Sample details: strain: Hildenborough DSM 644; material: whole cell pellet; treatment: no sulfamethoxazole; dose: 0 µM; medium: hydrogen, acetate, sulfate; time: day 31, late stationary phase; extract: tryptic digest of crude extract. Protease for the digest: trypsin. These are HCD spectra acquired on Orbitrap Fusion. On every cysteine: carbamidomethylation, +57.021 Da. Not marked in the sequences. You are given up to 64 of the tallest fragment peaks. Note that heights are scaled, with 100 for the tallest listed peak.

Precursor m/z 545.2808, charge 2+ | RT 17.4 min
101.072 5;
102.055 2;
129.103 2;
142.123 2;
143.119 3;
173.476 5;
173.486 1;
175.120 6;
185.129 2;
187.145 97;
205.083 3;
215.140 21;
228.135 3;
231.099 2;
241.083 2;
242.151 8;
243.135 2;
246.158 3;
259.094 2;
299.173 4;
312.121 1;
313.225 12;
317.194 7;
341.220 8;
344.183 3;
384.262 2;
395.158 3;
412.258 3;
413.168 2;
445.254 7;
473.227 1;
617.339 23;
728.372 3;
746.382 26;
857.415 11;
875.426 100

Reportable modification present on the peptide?
No modification to report.

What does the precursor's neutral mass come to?
The value is 1088.547 Da, the product of (m/z − 1.00728) and 2.

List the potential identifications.
* TIEEATQAAR - 99%

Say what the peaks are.
101.072 -> Q immonium, 102.055 -> E immonium, 175.120 -> y1, 187.145 -> a2, 215.140 -> b2, 231.099 -> int. EE-CO, 241.083 -> int. EE-H2O, 243.135 -> int. IE, 246.158 -> y2, 259.094 -> int. EE, 317.194 -> y3, 344.183 -> b3, 445.254 -> y4, 473.227 -> b4, 617.339 -> y6, 728.372 -> y7-H2O, 746.382 -> y7, 857.415 -> y8-H2O, 875.426 -> y8